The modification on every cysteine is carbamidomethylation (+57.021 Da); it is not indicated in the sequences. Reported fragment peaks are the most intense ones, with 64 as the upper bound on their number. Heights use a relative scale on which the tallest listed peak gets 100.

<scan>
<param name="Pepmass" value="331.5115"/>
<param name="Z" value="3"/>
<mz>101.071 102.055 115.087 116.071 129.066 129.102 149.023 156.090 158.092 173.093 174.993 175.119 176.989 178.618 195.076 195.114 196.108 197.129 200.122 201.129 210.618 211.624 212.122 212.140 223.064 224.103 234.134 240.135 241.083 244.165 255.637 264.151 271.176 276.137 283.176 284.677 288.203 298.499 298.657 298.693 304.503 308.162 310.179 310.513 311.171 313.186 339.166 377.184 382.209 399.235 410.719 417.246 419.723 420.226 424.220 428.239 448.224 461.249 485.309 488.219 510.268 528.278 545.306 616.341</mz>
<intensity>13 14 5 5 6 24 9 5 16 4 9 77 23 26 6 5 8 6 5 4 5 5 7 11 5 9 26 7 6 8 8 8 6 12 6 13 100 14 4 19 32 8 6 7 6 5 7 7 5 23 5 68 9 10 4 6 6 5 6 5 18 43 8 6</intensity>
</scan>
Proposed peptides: {"M[Oxidation]KTAQELR": "99%"}
Modified residues: oxidation on M1; Elemental formula: C40H73N13O14S; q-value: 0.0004; From protein: Elongation factor P (efp, Q2SXS7); Neutral mass: 991.513 Da; Residues the ladder does not order: M1-K2
Peak identities: 101.071: imm. Q, 102.055: imm. E, 158.092: y1-NH3, 173.093: int. TA, 175.119: y1, 200.122: y3-H2O²⁺, 212.140: b2-CH4SO, 264.151: y4-H2O²⁺, 271.176: y2-NH3, 276.137: b2, 288.203: y2, 310.179: p-CH4SO³⁺, 310.513: p-CH4SO³⁺ M+1, 313.186: b3-CH4SO, 377.184: b3, 399.235: y3-H2O, 417.246: y3, 420.226: a4, 448.224: b4, 528.278: y4-NH3, 545.306: y4, 616.341: y5

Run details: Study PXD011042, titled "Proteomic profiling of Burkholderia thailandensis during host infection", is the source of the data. Species listed for the study: Homo sapiens and Burkholderia thailandensis. Recorded for this sample: extract: total lysate (input); fraction: gel band 10. Proteins were cut into peptides with trypsin. The mass spectrometer was Q Exactive.